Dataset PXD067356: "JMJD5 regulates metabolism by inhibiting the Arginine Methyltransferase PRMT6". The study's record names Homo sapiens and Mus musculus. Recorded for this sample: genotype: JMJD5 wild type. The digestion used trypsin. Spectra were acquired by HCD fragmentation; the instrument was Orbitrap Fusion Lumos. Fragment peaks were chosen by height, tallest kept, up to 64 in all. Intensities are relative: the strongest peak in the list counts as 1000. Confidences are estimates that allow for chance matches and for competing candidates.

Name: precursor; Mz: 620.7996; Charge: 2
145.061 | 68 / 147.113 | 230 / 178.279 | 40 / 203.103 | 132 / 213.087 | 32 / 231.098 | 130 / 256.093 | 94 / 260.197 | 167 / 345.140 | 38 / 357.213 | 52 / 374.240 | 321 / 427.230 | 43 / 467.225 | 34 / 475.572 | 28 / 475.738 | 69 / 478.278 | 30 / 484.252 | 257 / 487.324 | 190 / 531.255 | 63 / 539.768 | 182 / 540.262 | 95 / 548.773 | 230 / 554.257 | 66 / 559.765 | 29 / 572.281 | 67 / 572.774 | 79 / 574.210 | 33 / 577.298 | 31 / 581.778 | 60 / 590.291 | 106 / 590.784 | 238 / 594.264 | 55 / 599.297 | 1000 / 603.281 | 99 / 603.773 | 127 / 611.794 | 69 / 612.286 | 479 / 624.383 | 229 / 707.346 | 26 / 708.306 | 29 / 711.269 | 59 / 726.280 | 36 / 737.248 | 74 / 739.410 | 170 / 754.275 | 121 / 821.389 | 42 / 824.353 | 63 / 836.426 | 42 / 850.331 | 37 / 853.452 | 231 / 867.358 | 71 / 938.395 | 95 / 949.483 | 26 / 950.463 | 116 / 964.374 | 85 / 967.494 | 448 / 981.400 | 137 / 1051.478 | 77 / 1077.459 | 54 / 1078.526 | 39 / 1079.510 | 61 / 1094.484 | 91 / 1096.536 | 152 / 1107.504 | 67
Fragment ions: 147.113 is y1 | 260.197 is y2 | 374.240 is y3 | 487.324 is y4 | 624.383 is y5 | 739.410 is y6 | 853.452 is y7 | 427.230 is y7++ | 967.494 is y8 | 484.252 is y8++ | 1096.536 is y9 | 548.773 is y9++ | 145.061 is b1 | 754.275 is b6 | 867.358 is b7 | 981.400 is b8 | 1094.484 is b9 | 357.213 is y3-NH3 | 836.426 is y7-NH3 | 949.483 is y8-H2O | 950.463 is y8-NH3 | 475.738 is y8-NH3++ | 1078.526 is y9-H2O | 1079.510 is y9-NH3 | 539.768 is y9-H2O++ | 540.262 is y9-NH3++ | 256.093 is b2-H2O | 737.248 is b6-NH3 | 850.331 is b7-NH3 | 964.374 is b8-NH3 | 1077.459 is b9-NH3 | 726.280 is a6 | 611.794 is parent-H2O++ | 612.286 is parent-NH3++ | 478.278 is HINL internal
First choice: [Carbamyl]-TENNDHINLK (confidence 75%)